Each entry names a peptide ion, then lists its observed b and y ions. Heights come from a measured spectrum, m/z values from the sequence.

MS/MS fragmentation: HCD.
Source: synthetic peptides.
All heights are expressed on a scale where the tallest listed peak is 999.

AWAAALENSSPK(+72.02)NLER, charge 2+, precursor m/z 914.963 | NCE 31
175.119 178 y1
258.124 39 b2
304.162 13 y2
329.161 72 b3
400.198 42 b4
417.246 59 y3
471.235 49 b5
531.289 32 y4
558.786 6 y9^2
713.362 10 b7
731.405 6 y5
750.886 12 y13^2
827.405 15 b8
828.457 30 y6
879.444 4 y15^2
915.489 999 y7
1002.521 83 y8
1116.564 49 y9
1245.607 29 y10
1358.691 12 y11
1429.728 2 y12
1500.765 11 y13
1571.802 23 y14

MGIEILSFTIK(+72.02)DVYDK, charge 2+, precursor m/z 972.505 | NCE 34
147.113 816 y1
189.069 314 b2
262.140 280 y2
302.153 668 b3
425.203 290 y3
431.196 927 b4
639.298 371 y5
839.415 351 y6
1200.615 366 y9
1287.647 999 y10
1400.731 613 y11

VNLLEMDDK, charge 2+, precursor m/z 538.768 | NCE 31
147.113 328 y1
214.119 999 b2
262.140 364 y2
327.203 227 b3
375.671 19 y6^2
377.167 188 y3
432.213 33 y7^2
440.287 12 b4
508.207 263 y4
637.250 532 y5
750.334 635 y6
815.397 15 b7
863.418 485 y7
930.424 13 b8
977.461 331 y8

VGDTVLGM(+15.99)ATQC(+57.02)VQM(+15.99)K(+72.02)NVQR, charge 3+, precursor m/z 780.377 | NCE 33
157.097 247 b2
175.119 935 y1
272.124 159 b3
303.178 503 y2
373.172 280 b4
402.246 255 y3
472.240 239 b5
516.289 539 y4
642.346 132 b7
716.405 577 y5
863.440 651 y6
991.499 999 y7
1090.567 205 y8

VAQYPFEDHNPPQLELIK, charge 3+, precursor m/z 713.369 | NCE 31
147.113 999 y1
171.113 471 b2
187.144 289 y3^2
260.197 155 y2
299.171 680 b3
373.281 245 y3
462.235 46 b4
469.289 187 y8^2
615.408 170 y5
652.354 121 y11^2
790.409 186 y13^2
838.936 289 y14^2
920.467 595 y15^2
937.572 460 y8
939.955 62 b16^2
950.425 32 b8
984.497 38 y16^2
1051.615 185 y9
1188.674 12 y10
1432.743 184 y12
1579.812 25 y13

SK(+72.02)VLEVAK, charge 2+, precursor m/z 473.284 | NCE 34
147.113 306 y1
218.150 417 y2
288.155 685 b2
317.218 510 y3
387.224 216 b3
400.232 13 b7^2
429.768 54 y7^2
446.261 258 y4
500.308 27 b4
559.345 523 y5
629.350 33 b5
658.413 999 y6
858.529 54 y7

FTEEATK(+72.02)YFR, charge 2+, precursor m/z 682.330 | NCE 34
175.119 263 y1
249.123 218 b2
322.187 154 y2
378.166 42 b3
393.711 24 y5^2
429.229 22 y6^2
485.251 360 y3
507.209 29 b4
595.274 26 b9^2
685.367 284 y4
786.414 581 y5
857.452 719 y6
986.494 731 y7
1115.537 999 y8
1216.584 298 y9

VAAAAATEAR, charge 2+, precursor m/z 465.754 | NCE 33
171.113 13 b2
175.119 173 y1
242.150 20 b3
313.187 325 b4
384.224 131 b5
476.246 135 y4
547.283 577 y5
618.321 999 y6

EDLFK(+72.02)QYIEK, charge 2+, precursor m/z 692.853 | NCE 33
147.113 679 y1
245.077 934 b2
276.155 464 y2
353.176 108 b5^2
358.161 354 b3
389.239 321 y3
440.742 93 y6^2
514.277 162 y7^2
552.303 524 y4
570.819 30 y8^2
680.361 535 y5
880.477 999 y6
1027.546 749 y7
1140.630 122 y8

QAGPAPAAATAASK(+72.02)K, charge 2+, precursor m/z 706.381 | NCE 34
147.113 176 y1
200.103 149 b2
257.124 84 b3
347.229 74 y2
354.177 26 b4
425.214 22 b5
434.261 102 y3
494.277 289 y10^2
505.298 118 y4
576.335 108 y5
606.833 22 y13^2
642.351 174 y14^2
677.383 200 y6
748.420 174 y7
819.457 252 y8
890.494 116 y9
987.547 999 y10
1058.584 108 y11
1155.637 158 y12
1212.658 169 y13

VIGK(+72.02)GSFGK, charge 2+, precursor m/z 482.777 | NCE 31
147.113 99 y1
204.134 55 y2
213.160 224 b2
270.181 18 b3
348.190 52 y6^2
351.203 92 y3
376.701 26 y7^2
433.243 128 y8^2
438.235 74 y4
495.256 270 y5
695.372 71 y6
752.394 999 y7
761.419 4 b7
818.441 5 b8
865.478 199 y8

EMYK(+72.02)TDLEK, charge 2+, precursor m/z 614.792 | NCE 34
147.113 249 y1
261.090 133 b2
276.155 166 y2
389.239 235 y3
403.219 60 y6^2
484.750 195 y7^2
504.266 265 y4
550.271 47 y8^2
605.314 999 y5
805.430 633 y6
968.494 648 y7
1099.534 30 y8

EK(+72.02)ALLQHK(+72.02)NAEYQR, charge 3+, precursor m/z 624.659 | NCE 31
175.119 803 y1
303.178 69 y2
330.166 999 b2
401.203 79 b3
466.241 174 y3
514.287 44 b4
546.806 11 b8^2
559.273 333 y8^2
595.283 162 y4
603.828 84 b9^2
623.302 74 y9^2
666.321 114 y5
679.844 445 y10^2
736.386 254 y11^2
771.905 526 y12^2
780.363 335 y6
871.963 49 y13^2
980.480 149 y7
1117.538 274 y8
1245.597 36 y9
1277.685 7 b10
1358.681 5 y10